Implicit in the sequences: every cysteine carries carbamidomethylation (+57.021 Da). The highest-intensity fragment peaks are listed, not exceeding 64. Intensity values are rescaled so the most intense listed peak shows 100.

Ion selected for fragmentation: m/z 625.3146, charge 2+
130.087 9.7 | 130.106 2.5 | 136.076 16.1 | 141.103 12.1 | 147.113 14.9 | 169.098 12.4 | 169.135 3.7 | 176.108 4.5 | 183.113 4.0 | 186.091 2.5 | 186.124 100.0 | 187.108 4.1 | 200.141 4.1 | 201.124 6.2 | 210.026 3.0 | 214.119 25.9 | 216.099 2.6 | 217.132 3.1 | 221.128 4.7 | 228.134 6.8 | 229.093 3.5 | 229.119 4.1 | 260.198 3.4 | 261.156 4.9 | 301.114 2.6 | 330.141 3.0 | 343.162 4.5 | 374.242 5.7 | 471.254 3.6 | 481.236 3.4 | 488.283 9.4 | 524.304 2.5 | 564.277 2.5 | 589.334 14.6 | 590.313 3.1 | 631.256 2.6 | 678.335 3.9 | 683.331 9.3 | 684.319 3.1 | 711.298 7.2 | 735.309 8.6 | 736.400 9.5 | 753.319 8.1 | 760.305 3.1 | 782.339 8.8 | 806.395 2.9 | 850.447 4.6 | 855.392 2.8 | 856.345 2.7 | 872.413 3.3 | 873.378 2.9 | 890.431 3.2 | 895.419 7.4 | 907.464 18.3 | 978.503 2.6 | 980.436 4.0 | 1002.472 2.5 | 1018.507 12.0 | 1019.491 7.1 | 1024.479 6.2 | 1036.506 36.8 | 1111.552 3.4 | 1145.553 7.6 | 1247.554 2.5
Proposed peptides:
1) NVEGNFTNNIK 99%
Modified residues: none
Formula: C53H84N16O19
Precursor mass error: +3.8 ppm
Explained intensity: 58%
Bonds covered: 9 of 10
Measured neutral mass: 1248.615 Da
Peak identities: 147.113 y1 | 260.198 y2 | 374.242 y3 | 488.283 y4 | 589.334 y5 | 736.400 y6 | 850.447 y7 | 907.464 y8 | 1036.506 y9 | 214.119 b2 | 343.162 b3 | 130.087 y1-NH3 | 471.254 y4-NH3 | 890.431 y8-NH3 | 186.124 a2 | 200.141 int. NI-CO | 201.124 int. VE-CO | 216.099 int. TN | 228.134 int. NI | 229.093 int. NN | 229.119 int. VE | 301.114 int. EGN | 330.141 int. TNN

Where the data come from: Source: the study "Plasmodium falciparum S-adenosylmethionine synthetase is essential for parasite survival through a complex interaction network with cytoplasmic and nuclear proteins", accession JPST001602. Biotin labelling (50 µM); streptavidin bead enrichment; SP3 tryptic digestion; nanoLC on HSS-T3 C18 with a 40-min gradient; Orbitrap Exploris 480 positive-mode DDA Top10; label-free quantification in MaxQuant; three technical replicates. The digesting enzyme was trypsin. For these spectra the fragmentation method was HCD.